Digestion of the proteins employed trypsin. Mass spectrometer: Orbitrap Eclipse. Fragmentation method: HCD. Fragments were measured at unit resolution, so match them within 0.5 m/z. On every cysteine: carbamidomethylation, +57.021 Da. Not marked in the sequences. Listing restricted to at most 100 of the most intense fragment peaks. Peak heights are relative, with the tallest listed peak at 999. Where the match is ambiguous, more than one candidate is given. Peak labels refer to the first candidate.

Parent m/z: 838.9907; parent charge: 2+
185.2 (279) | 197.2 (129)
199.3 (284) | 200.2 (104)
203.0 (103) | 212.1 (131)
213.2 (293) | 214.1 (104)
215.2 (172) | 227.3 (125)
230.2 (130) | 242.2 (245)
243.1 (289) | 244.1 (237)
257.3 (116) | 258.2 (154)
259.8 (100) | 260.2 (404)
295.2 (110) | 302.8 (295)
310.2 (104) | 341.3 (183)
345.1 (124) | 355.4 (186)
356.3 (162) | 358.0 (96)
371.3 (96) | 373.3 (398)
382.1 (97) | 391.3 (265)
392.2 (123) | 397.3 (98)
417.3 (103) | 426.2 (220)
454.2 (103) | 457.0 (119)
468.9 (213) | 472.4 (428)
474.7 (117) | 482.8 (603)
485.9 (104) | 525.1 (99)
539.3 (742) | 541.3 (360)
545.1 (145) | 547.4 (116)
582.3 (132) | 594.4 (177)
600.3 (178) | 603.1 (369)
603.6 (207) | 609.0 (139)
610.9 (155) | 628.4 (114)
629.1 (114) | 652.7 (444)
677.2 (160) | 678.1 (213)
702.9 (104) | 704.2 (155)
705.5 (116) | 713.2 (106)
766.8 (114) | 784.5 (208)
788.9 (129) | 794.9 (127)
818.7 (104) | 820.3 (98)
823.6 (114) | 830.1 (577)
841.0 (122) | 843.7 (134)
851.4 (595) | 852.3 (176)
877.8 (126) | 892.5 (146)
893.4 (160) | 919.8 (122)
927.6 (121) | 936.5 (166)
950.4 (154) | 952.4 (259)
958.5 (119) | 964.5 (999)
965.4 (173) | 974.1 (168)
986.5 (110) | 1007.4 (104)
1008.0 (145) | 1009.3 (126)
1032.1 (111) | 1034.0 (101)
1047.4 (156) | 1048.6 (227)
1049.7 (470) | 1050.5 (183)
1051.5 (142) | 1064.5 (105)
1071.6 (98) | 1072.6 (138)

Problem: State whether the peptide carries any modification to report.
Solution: The answer is no.

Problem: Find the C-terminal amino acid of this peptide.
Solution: Lysine, K.

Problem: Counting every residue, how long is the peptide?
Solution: 14 residues long.

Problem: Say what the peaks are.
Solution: 964.5 [b8+]; 539.3 [b9++]; 482.8 [b8++]; 851.4 [b7+]; 830.1 [precursor-H2O++]; 472.4 [y4+]; 260.2 [y2+]; 373.3 [y3+]; 541.3 [b5+]; 243.1 [y2-NH3+]; 242.2 [y2-H2O+]; 426.2 [b4+]; 852.3 [b7+ 13C]; 965.4 [b8+ 13C]; 258.2 [b2+]; 230.2 [a2+]

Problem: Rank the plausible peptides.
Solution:
  RTAPDYFLLQVLLK - high